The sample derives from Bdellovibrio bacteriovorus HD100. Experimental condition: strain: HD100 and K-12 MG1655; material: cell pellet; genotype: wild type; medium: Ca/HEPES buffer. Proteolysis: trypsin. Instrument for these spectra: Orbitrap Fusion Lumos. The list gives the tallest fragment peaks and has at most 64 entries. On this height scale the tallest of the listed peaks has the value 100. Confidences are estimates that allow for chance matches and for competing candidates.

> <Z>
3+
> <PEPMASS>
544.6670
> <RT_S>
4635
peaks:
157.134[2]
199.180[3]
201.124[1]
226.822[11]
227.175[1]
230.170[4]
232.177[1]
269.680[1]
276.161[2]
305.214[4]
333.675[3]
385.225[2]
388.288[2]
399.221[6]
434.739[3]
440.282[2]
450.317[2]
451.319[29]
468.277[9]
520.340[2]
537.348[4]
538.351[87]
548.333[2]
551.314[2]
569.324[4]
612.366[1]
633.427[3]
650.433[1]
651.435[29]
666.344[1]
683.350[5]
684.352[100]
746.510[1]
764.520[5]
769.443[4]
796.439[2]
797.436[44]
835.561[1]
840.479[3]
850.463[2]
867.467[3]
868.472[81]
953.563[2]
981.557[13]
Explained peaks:
451.32	y1
538.35	y2
269.68	y2++
651.44	y3
764.52	y4
835.56	y5
468.28	b1
569.32	b2
684.35	b3
797.44	b4
868.47	b5
981.56	b6
520.34	y2-H2O
633.43	y3-H2O
746.51	y4-H2O
551.31	b2-H2O
666.34	b3-H2O
850.46	b5-H2O
440.28	a1
769.44	a4
840.48	a5
953.56	a6
199.18	int. LL-CO
201.12	int. LS
227.18	int. LL
305.21	tag ion
Top candidate: [TMTpro]-YTDIALLSK[TMTpro], high
Precursor mass error: +0.0 ppm
Residues whose order the peaks leave open: none